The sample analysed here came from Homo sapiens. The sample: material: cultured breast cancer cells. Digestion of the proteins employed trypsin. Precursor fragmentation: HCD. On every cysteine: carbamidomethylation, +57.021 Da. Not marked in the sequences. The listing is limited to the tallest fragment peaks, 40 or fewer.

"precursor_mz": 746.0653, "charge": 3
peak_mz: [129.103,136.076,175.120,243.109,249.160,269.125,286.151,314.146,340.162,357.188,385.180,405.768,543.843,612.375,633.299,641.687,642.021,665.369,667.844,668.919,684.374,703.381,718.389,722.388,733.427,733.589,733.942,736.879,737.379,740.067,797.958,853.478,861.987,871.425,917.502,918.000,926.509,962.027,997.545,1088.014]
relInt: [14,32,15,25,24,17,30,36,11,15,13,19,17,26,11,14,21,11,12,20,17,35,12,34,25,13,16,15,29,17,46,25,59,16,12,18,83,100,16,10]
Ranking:
- AGGGAAEQEELHYIPIRVLGR 0.99
Modified residues: none | Elemental formula: C98H158N30O30 | Calculated mass: 2235.1760 Da | Mass error: -0.9 ppm | Explained intensity: 72% | Protein match: Serine/threonine-protein kinase Nek9 (NEK9, Q8TD19) | Location: 40-60 | Species: Homo sapiens | Observed mass: 2235.174 Da | Order not fixed by the main ion series: Y13-I14, P15-G20
Labelled peaks:
962.03 → y16 2+
926.51 → y15 2+
861.99 → y14 2+
797.96 → y13 2+
314.15 → b5
703.38 → y19 3+
722.39 → y20 3+
136.08 → imm Y
286.15 → a5
612.38 → y10 2+
853.48 → y14-NH3 2+
243.11 → b4
668.92 → y11 2+
405.77 → y7 2+
918.00 → y15-NH3 2+
543.84 → y9 2+
684.37 → y18 3+
740.07 → prec-H2O 3+
997.55 → y17 2+
357.19 → a6
175.12 → y1
385.18 → b6
917.50 → y15-H2O 2+